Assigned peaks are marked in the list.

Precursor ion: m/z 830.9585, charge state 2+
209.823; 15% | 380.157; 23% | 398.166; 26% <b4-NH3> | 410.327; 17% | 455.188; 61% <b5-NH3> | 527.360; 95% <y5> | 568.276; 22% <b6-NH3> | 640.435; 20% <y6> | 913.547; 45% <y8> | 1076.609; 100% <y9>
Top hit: QQSAGIYSWLPIGLK
Confidence: fairly high
Calculated monoisotopic mass: 1659.8984 Da; Intensity explained: 87%; Bond coverage: 4 of 14; Observed mass: 1659.902 Da

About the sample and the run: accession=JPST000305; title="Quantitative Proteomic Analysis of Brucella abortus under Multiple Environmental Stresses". The sample under study is from Brucella abortus. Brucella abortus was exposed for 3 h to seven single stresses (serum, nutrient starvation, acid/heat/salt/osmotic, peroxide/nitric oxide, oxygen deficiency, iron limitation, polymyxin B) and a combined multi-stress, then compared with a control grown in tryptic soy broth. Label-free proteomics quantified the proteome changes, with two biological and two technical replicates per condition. The sample: strain: 104-M; material: cells. Proteolytic enzyme: trypsin. Instrument for these spectra: Q Exactive.